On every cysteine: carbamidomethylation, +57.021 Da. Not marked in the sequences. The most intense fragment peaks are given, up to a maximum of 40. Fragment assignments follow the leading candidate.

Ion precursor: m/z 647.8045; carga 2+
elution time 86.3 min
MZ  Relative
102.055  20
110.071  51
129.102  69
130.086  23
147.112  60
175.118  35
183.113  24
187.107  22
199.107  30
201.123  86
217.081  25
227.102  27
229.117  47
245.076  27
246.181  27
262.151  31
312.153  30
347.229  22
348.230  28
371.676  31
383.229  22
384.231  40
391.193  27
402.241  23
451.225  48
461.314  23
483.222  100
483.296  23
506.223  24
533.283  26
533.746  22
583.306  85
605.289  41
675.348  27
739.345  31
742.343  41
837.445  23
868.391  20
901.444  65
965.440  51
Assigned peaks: 147.112 is y1 +K, 246.181 is y2 +V, 739.345 is y6, 868.391 is y7 +E, 965.440 is y8 +P, 483.222 is y8++, 533.746 is y9++ +T, 229.117 is b2 +EV, 129.102 is y1-H2O, 130.086 is y1-NH3, 675.348 is y6-CH4SO, 901.444 is y8-CH4SO, 451.225 is y8-CH4SO++, 312.153 is b3-H2O, 102.055 is a1, 201.123 is a2
Peptide: EVTPEAM(+15.99)QM(+15.99)VK
Estimated confidence: 99%
Modifications: oxidation on M7 and oxidation on M9; Monoisotopic mass: 1293.5945 Da; Precursor error: -0.0 ppm; Explained intensity: 49%; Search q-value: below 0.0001; Protein: Bifunctional phosphoribosylaminoimidazole carboxylase/phosphoribosylaminoimidazole succinocarboxamide synthetase isoform X1 (paics, A0AB32TF25); Residues: 853-863; Species: Danio rerio; Observed mass: 1293.594 Da

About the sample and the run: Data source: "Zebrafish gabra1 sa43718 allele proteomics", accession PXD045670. Sample source (organism): Danio rerio. Enzyme used for proteolysis: trypsin. The data come from Q Exactive.